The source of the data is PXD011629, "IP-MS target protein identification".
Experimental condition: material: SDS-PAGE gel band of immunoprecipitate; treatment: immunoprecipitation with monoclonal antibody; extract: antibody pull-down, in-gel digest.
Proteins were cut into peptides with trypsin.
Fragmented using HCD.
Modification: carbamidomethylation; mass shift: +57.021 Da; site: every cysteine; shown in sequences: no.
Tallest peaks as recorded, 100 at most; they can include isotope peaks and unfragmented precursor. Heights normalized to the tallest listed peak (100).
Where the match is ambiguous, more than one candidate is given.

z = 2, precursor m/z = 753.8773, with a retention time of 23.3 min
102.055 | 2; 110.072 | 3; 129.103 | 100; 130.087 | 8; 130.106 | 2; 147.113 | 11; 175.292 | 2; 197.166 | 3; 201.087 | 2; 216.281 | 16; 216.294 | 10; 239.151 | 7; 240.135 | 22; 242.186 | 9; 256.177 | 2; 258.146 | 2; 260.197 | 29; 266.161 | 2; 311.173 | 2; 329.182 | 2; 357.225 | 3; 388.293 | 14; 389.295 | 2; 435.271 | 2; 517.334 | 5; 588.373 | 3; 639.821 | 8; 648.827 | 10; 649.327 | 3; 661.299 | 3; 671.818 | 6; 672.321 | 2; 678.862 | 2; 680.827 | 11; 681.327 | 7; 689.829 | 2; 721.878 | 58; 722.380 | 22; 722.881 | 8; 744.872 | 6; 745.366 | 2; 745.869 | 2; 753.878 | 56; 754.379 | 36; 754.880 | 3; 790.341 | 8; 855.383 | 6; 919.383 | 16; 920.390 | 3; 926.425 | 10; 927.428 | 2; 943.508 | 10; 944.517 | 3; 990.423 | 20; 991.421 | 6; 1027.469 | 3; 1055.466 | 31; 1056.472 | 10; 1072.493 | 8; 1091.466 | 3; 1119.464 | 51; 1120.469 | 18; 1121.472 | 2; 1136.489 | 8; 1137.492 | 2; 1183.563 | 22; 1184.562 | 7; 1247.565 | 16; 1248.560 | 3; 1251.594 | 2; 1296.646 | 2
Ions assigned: Imm-E at 102.055; y1-18 at 129.103; y1-17 at 130.087; y1-18 M+1 at 130.106; y1 at 147.113; b2-17 at 239.151; y2-18 at 242.186; b2 at 256.177; y2 at 260.197; internal AEK-18 at 311.173; internal AEK at 329.182; a3 at 357.225; y3 at 388.293; y3 M+1 at 389.295; y4 at 517.334; y5 at 588.373; b5 at 661.299; b11-18(2+) at 671.818; b11-18(2+) M+1 at 672.321; b11(2+) at 680.827; b11(2+) M+1 at 681.327; precursor-64(2+) at 721.878; precursor-64(2+) M+1 at 722.380; precursor-64(2+) M+2 at 722.881; precursor-18(2+) at 744.872; precursor(2+) at 753.878; precursor(2+) M+1 at 754.379; precursor(2+) M+2 at 754.880; b6 at 790.341; b7-64 at 855.383; b7 at 919.383; b7 M+1 at 920.390; b8-64 at 926.425; b8-64 M+1 at 927.428; b8 at 990.423; b8 M+1 at 991.421; b9-64 at 1055.466; b9-64 M+1 at 1056.472; a9 at 1091.466; b9 at 1119.464; b9 M+1 at 1120.469; b9 M+2 at 1121.472; b10-64 at 1183.563; b10-64 M+1 at 1184.562; b10 at 1247.565; b10 M+1 at 1248.560; b11-64 at 1296.646
Candidate: VREM[+15.9949]EEEAEKLK, probability 0.99
Modified residues: oxidation on M4 | Chemical formula: C62H107N17O24S | Matched intensity: 84% | Bond coverage: 8 of 11